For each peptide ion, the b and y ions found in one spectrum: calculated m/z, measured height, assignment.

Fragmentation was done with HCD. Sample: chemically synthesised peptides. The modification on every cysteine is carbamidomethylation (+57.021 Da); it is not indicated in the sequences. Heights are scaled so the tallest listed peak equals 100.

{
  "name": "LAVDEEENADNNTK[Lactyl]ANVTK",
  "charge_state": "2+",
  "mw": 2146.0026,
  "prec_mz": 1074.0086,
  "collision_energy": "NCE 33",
  "ms2": [[147.113, 17, "y1"], [185.128, 75, "b2"], [248.160, 55, "y2"], [284.197, 6, "b3"], [347.229, 26, "y3"], [399.224, 20, "b4"], [461.272, 64, "y4"], [528.266, 7, "b5"], [532.309, 100, "y5"], [732.425, 37, "y6"], [833.473, 36, "y7"], [947.516, 21, "y8"], [971.432, 6, "b9"], [1061.559, 36, "y9"], [1176.585, 84, "y10"], [1247.623, 41, "y11"], [1361.666, 68, "y12"], [1490.708, 35, "y13"], [1619.751, 17, "y14"], [1863.820, 8, "y16"]]
}

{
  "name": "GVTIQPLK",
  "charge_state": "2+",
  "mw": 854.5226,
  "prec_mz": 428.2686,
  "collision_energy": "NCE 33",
  "ms2": [[147.113, 49, "y1"], [157.097, 28, "b2"], [258.145, 9, "b3"], [260.197, 13, "y2"], [357.250, 100, "y3"], [485.308, 13, "y4"], [598.392, 13, "y5"], [699.440, 54, "y6"], [709.424, 4, "b7"]]
}

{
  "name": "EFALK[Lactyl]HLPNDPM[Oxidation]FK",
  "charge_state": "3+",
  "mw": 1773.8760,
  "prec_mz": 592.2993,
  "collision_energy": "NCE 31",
  "ms2": [[147.113, 47, "y1"], [269.638, 4, "y4++"], [277.118, 23, "b2"], [294.181, 24, "y2"], [348.155, 12, "b3"], [432.700, 35, "y7++"], [441.217, 2, "y3"], [456.253, 2, "b7++"], [461.239, 1, "b4"], [538.269, 100, "y4"], [557.771, 16, "y9++"], [653.296, 11, "y5"], [657.829, 27, "y10++"], [714.371, 15, "y11++"], [749.890, 8, "y12++"], [767.339, 9, "y6"], [798.414, 9, "b6"], [823.424, 5, "y13++"], [864.392, 77, "y7"], [911.499, 4, "b7"], [977.476, 11, "y8"], [1114.535, 8, "y9"]]
}

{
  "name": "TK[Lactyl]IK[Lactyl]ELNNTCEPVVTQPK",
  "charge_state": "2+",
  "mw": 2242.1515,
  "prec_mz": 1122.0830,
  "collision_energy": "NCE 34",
  "ms2": [[147.113, 7, "y1"], [244.166, 50, "y2"], [302.171, 100, "b2"], [372.224, 8, "y3"], [415.255, 43, "b3"], [473.272, 25, "y4"], [572.340, 22, "y5"], [579.795, 4, "y10++"], [615.371, 13, "b4"], [744.414, 9, "b5"], [768.461, 33, "y7"], [857.498, 6, "b6"], [897.504, 8, "y8"]]
}

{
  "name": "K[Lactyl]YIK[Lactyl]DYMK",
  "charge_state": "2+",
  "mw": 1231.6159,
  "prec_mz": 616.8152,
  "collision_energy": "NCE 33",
  "ms2": [[147.113, 41, "y1"], [278.153, 16, "y2"], [364.187, 41, "b2"], [396.711, 2, "b5++"], [435.225, 4, "y6++"], [441.217, 30, "y3"], [477.271, 27, "b3"], [556.244, 33, "y4"], [677.387, 2, "b4"], [756.360, 75, "y5"], [792.414, 6, "b5"], [869.444, 100, "y6"], [955.477, 2, "b6"], [1032.507, 72, "y7"]]
}

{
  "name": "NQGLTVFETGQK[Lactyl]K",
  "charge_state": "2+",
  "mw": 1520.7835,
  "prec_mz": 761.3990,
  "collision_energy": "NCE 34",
  "ms2": [[147.113, 15, "y1"], [243.109, 49, "b2"], [300.130, 43, "b3"], [347.229, 29, "y2"], [413.214, 4, "b4"], [475.287, 4, "y3"], [514.262, 2, "b5"], [532.309, 20, "y4"], [633.357, 26, "y5"], [762.399, 100, "y6"], [909.468, 46, "y7"], [1008.536, 20, "y8"], [1109.584, 44, "y9"], [1222.668, 5, "y10"], [1279.689, 28, "y11"]]
}